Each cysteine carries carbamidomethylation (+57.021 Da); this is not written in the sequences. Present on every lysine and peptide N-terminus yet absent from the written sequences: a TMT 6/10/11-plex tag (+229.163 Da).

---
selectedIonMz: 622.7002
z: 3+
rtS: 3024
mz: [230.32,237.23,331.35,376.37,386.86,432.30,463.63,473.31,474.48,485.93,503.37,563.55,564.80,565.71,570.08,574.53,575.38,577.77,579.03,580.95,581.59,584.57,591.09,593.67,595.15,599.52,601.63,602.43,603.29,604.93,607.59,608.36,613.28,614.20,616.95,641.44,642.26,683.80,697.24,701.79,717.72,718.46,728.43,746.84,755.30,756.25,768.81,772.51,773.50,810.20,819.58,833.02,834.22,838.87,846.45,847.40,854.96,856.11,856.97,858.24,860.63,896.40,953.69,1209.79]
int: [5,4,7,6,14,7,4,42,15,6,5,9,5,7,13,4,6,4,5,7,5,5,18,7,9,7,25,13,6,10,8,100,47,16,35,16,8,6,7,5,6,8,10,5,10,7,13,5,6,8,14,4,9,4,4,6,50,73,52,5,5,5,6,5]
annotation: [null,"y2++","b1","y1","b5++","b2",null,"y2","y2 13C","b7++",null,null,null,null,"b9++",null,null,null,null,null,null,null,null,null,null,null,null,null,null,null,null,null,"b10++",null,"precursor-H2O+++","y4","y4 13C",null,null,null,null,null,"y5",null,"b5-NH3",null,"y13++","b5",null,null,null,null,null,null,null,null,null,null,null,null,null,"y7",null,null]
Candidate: TTPSRPTPASPAPK, probability 99%
Precursor mass error: +0.6 ppm; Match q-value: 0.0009; From protein: Uncharacterized protein (PAPYR_2206, A0ABQ8UPT8); Protein positions: 154-167; Neutral mass: 1865.079 Da; Order not fixed by the main ion series: P3-R5, P6-T7, P8-A9, P11-A12

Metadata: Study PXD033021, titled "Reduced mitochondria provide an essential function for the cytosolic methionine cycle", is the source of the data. The material is from Paratrimastix pyriformis. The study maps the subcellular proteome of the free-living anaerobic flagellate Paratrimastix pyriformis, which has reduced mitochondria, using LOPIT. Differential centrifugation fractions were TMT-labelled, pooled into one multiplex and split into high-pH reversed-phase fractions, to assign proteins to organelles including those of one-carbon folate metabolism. Sample conditions: material: cells; tmt channels: differential centrifugation subcellular fractions (LOPIT). The protease here was trypsin. Spectra were recorded on Orbitrap Fusion using CID fragmentation. The fragment scans are low resolution (about ±0.5 m/z).